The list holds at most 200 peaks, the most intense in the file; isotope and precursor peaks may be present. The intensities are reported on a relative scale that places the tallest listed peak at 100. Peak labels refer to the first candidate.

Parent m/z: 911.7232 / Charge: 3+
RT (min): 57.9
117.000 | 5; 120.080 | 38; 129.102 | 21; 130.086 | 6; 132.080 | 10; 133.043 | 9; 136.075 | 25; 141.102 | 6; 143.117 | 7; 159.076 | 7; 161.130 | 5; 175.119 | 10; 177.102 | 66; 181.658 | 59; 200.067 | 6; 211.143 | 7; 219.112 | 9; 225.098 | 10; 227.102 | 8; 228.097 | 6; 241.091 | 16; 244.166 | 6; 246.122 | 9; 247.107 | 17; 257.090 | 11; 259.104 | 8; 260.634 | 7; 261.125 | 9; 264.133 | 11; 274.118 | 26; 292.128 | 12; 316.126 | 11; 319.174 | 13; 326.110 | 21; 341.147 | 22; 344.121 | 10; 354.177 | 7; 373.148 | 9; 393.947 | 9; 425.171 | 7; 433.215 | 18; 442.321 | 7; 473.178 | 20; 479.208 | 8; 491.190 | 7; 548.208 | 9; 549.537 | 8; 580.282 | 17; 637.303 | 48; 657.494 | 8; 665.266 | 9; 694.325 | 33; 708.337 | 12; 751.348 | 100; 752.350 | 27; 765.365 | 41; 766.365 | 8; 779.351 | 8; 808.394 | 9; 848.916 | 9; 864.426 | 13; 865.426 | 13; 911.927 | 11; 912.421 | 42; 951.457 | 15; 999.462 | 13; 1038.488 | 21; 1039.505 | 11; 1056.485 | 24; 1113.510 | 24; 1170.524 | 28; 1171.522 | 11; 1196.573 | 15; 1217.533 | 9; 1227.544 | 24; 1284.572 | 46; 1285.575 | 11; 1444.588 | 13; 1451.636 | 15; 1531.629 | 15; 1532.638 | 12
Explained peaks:
imm F: 120.080
imm Y: 136.075
y(1): 175.119
b(3): 200.067
b(4): 257.090
GGGS internal: 259.104
GSF-H2O internal: 274.118
GSF internal: 292.128
a(5): 316.126
y(3): 319.174
b(5)-H2O: 326.110
b(5): 344.121
y(5): 433.215
b(6)-H2O: 473.178
b(6): 491.190
b(7): 548.208
y(6): 580.282
y(7): 637.303
y(8): 694.325
y(9): 751.348
y(9) 13C: 752.350
y(10): 864.426
y(10) 13C: 865.426
y(11): 951.457
y(12): 1038.488
y(14): 1196.573
Best hit: (fo)-GGGGSFGYSYGGGSGGGFSASSLGGGFGGGSR [0.85]
Chemical formula: C116H161N35O43
Cleavages seen: 16 of 31
Protein match: Keratin, type I cytoskeletal 9 (KRT9, P35527)
Position in protein: 64-95
Neutral mass: 2732.148 Da
Stretches of unproven order: G1-G3, Y8-F18, S19-A20, G30-S31

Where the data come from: Sample source (organism): Mus musculus. Enzyme used for proteolysis: trypsin. Mass spectrometer: Orbitrap Eclipse. Fragmentation method: HCD.